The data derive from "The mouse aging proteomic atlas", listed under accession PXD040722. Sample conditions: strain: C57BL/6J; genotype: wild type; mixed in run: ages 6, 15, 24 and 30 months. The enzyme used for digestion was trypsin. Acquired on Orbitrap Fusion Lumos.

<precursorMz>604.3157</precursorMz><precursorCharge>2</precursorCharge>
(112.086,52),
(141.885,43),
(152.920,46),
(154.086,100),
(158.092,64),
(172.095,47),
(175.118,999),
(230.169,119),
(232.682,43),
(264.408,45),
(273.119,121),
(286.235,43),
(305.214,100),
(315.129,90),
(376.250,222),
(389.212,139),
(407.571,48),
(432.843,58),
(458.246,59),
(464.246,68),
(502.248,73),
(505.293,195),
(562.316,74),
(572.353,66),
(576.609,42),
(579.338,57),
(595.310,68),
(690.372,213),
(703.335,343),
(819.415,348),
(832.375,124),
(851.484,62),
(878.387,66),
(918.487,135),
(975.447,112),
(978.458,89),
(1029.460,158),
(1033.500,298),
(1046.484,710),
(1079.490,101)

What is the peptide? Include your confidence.
[TMTpro]-AEGQEVDR (0.99)

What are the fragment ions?
* 175.118 = y1
* 819.415 = b5
* 703.335 = y6
* 1033.500 = b7
* 376.250 = b1
* 690.372 = b4
* 505.293 = b2
* 389.212 = y3
* 918.487 = b6
* 832.375 = y7
* 273.119 = y2-NH3
* 305.214 = intact tag
* 315.129 = internal EGQ
* 562.316 = b3
* 595.310 = parent-H2O++
* 158.092 = y1-NH3
* 112.086 = imm(R-NH3)

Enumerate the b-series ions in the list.
b1, b2, b3, b4, b5, b6 and b7.

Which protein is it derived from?
Caveolae-associated protein 4 (Cavin4, A2AMM0), residues 281 to 288.

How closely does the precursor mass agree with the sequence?
m/z calculated: 604.3155. Resulting error: +0.3 ppm.

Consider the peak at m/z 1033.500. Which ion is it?
For m/z 1033.500, the assignment is b7: the first 7 residues (AEGQEVD), charge 1+.